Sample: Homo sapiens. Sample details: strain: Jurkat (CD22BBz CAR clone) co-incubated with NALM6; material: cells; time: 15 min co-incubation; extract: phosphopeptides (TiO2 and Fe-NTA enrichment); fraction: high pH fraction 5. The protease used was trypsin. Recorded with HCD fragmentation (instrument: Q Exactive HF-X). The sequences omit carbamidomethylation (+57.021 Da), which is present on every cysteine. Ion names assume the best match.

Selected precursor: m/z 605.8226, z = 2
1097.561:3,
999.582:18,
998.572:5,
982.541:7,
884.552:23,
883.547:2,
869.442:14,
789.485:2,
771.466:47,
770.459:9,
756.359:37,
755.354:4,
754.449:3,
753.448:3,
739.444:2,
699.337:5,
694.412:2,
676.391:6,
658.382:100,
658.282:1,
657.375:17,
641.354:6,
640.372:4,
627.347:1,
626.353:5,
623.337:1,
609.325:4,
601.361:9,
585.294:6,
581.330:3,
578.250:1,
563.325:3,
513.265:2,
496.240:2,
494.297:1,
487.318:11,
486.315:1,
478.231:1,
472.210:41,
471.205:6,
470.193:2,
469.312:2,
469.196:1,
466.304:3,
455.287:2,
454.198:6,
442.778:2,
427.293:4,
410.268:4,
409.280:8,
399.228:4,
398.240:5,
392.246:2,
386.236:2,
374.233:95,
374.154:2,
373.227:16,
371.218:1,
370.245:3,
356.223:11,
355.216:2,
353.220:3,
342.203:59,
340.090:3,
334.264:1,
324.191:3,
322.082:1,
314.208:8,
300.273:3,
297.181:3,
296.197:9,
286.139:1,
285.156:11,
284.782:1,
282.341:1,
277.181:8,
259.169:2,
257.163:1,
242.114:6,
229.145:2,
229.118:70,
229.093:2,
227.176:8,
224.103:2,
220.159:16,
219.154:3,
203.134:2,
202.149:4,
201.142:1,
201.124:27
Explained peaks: 472.210: y4, 585.294: y5, 699.337: y6, 756.359: y7, 869.442: y8, 1097.561: y10, 229.118: b2, 342.203: b3, 455.287: b4, 626.353: b6, 220.159: y2-H3PO4, 277.181: y3-H3PO4, 374.233: y4-H3PO4, 454.198: y4-H2O, 487.318: y5-H3PO4, 601.361: y6-H3PO4, 658.382: y7-H3PO4, 771.466: y8-H3PO4, 386.236: y8-H3PO4(2+), 884.552: y9-H3PO4, 442.778: y9-H3PO4(2+), 999.582: y10-H3PO4, 324.191: b3-H2O, 494.297: b5-H2O, 609.325: b6-NH3, 201.124: a2, 314.208: a3, 427.293: a4, 227.176: internal-LL, 285.156: internal-LGN, 322.082: internal-PGS[+79.9663], 398.240: internal-LLGN
Proposed sequence: LDLLGNLPGS[+79.9663]K[+4.0251]
Reliability: 0.99
Modified residues: phosphorylation on S10 and a SILAC label on K11
Elemental formula: C50H84[2H]4N13O19P
Calculated mass: 1209.6308 Da
Precursor error: -0.1 ppm
Matched intensity: 76%
Bonds covered: 7 of 10
Protein match: Proliferation marker protein Ki-67 (MKI67, P46013)
Species: Homo sapiens
Residues whose order the peaks leave open: P8-K11